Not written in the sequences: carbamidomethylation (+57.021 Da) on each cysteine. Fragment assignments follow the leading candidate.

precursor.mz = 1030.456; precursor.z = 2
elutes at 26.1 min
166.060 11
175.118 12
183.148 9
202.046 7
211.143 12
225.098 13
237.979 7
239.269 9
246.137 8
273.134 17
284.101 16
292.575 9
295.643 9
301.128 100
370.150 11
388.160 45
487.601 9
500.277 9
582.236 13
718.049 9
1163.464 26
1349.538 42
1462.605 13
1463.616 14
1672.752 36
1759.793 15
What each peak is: 175.118 (y1); 1163.464 (y9); 582.236 (y9^2); 1349.538 (y10); 1672.752 (y13); 1759.793 (y14); 301.128 (b2); 388.160 (b3); 370.150 (b3-H2O); 273.134 (a2); 183.148 (int. PL-CO); 211.143 (int. PL); 225.098 (int. HS)
Shortlist:
- YHSPLLWTNTCCSHQR | 0.90
Elemental formula: C88H130N28O26S2
Calculated monoisotopic mass: 2058.9152 Da
Explained intensity: 73%
Bonds covered: 5 of 15
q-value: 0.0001
Protein: Isopentenyl-diphosphate delta-isomerase (Fjoh_0269, A5FNB0)
Species: Flavobacterium johnsoniae
Neutral mass: 2058.897 Da

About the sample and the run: The material is from Flavobacterium johnsoniae UW101. The peptides result from digestion with trypsin. The mass spectrometer was Orbitrap Fusion Lumos.